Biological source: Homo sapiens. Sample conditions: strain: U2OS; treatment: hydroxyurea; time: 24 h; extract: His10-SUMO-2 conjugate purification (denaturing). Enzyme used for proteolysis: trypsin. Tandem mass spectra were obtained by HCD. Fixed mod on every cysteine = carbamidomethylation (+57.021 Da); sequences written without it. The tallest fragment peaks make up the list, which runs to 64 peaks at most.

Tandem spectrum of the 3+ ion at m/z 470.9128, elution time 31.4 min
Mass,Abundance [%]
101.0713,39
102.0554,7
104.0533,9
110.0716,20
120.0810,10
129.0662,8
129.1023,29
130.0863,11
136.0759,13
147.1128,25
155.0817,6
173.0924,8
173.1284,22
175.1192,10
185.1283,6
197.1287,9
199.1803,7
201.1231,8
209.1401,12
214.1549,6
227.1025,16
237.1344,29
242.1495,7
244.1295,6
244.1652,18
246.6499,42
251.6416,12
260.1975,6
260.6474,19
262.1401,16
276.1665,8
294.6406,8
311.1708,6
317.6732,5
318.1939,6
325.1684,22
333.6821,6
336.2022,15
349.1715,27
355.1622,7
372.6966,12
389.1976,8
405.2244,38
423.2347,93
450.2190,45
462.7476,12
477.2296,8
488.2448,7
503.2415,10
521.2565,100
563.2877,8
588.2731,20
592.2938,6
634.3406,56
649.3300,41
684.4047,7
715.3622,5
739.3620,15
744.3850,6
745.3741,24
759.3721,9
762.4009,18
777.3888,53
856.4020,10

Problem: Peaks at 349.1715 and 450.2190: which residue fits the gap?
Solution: Subtraction gives 101.0475, which matches the residue mass of threonine (T) (101.0477).

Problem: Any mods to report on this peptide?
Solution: No modification to report.

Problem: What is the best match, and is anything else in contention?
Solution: HVVSPEQIATSDK (99%)

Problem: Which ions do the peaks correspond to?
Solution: 101.0713 = imm Q, 102.0554 = imm E, 110.0716 = imm H, 129.1023 = y1-H2O, 130.0863 = y1-NH3, 147.1128 = y1, 155.0817 = int AT-H2O, 173.0924 = int AT, 185.1283 = int IA, 209.1401 = a2, 214.1549 = int QI-CO, 227.1025 = int PE, 237.1344 = b2, 242.1495 = int QI, 244.1295 = y2-H2O, 251.6416 = b5-H2O++, 260.6474 = b5++, 262.1401 = y2, 317.6732 = y6++, 318.1939 = b3-H2O, 325.1684 = b6++, 336.2022 = b3, 349.1715 = y3, 355.1622 = int PEQ, 372.6966 = y7-H2O++, 389.1976 = b7++, 405.2244 = b4-H2O, 423.2347 = b4, 450.2190 = y4, 503.2415 = y5-H2O, 521.2565 = y5, 634.3406 = y6, 649.3300 = b6, 744.3850 = y7-H2O, 745.3741 = y7-NH3, 759.3721 = b7-H2O, 762.4009 = y7, 777.3888 = b7